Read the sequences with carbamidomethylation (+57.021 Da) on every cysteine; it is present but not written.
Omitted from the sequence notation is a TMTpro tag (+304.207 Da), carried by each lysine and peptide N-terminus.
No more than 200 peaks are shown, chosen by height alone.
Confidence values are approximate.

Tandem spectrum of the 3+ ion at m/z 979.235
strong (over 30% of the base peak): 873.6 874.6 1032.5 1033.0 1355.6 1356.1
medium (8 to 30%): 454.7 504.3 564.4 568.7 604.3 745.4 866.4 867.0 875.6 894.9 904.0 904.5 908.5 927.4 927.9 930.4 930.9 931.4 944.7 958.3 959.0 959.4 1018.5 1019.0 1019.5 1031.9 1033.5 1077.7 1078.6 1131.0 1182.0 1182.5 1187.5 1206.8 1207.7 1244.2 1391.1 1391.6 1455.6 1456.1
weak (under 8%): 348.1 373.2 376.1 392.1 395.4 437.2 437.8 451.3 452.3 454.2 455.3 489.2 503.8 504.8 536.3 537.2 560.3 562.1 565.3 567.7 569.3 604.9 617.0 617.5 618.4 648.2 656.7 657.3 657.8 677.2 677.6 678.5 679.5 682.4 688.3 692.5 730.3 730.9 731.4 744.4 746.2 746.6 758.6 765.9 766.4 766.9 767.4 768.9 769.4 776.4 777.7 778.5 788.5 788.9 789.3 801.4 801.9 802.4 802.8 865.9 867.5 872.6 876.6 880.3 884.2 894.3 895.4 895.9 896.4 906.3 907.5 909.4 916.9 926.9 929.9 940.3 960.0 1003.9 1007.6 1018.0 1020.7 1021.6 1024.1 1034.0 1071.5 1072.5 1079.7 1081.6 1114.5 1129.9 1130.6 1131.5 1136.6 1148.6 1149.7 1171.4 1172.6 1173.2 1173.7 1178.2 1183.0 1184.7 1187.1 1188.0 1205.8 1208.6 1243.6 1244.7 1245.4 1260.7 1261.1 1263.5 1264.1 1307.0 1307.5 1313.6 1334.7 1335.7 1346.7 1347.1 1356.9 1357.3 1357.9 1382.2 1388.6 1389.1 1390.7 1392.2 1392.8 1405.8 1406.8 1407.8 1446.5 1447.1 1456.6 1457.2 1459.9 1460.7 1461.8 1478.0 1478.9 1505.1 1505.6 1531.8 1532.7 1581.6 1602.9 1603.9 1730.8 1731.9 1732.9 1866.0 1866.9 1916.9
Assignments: 451.3 (y1), 452.3 (y1 M+1), 564.4 (y2), 565.3 (y2 M+1), 677.6 (y3), 765.9 (b12++), 788.5 (b4), 866.4 (b14++), 873.6 (y5), 894.9 (b15++), 930.4 (b16++), 959.0 (b17++), 1032.5 (b18++), 1077.7 (y7), 1148.6 (y8), 1205.8 (y9)
Top hit: IVRDPADVAAFAAEGAGFPVILK - firm, 99%
PTMs: only the fixed ones
Molecular formula: C124[13C]14H221N29[15N]4O36
Calculated monoisotopic mass: 2934.6828 Da
Explained intensity: 18%
Cleavages seen: 10 of 22
From protein: N5-carboxyaminoimidazole ribonucleotide synthase (purK, A0A291Q8W7)
Residues: 142-164
Organism: Streptomyces formicae
Neutral mass: 2934.683 Da
Residues whose order the peaks leave open: I1-D4, P5-A12, A13-E14, P19-V20

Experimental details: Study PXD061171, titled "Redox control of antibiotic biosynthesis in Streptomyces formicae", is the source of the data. Species sampled: Streptomyces formicae. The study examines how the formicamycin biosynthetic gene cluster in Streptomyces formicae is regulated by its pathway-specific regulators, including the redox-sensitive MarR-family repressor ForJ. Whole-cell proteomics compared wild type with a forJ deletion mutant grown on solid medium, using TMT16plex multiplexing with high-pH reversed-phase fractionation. The sample: material: whole-cell biomass; medium: SFM agar; time: 5 days growth. Peptides were generated by digestion with trypsin. Data were collected with CID fragmentation on Orbitrap Eclipse. The fragment scans are low resolution (about ±0.5 m/z).